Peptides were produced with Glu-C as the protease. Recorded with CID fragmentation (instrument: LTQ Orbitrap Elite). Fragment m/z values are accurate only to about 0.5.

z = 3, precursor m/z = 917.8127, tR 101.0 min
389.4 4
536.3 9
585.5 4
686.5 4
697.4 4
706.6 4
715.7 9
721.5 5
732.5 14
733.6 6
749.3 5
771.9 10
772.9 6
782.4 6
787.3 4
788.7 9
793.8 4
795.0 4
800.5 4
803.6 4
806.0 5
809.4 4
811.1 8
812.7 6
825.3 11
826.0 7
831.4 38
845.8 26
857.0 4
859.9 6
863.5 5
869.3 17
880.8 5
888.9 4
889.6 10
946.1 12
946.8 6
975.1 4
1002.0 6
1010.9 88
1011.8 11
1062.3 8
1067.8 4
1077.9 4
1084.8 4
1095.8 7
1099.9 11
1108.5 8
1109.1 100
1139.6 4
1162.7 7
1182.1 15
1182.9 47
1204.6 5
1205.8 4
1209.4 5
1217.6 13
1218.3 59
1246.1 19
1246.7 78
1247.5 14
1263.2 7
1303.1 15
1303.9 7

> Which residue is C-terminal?
Glutamate, E.

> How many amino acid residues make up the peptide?
25 residues in total.

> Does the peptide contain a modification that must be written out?
No.

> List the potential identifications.
INSIGIRARFNQATFSNEPVFAGLE
Confidence: 99%

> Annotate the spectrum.
536.3 y5, 721.5 b13++, 732.5 y7, 733.6 y7 iso1, 771.9 b14++, 788.7 b21+++, 825.3 b8 or b23-H2O+++, 831.4 b23+++, 845.8 b15++, 888.9 b16++, 946.1 b17++, 1010.9 b18++, 1108.5 b20++, 1162.7 y21++, 1182.1 b21++, 1217.6 b22++, 1246.1 b23++, 1303.1 b24++

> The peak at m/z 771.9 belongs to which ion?
m/z 771.9 is labelled b14++, which refers to the first 14 residues (INSIGIRARFNQAT), charge 2+.

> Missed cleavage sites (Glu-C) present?
It has none.

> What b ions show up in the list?
b13, b14, b15, b16, b17, b18, b20, b21, b22, b23 and b24.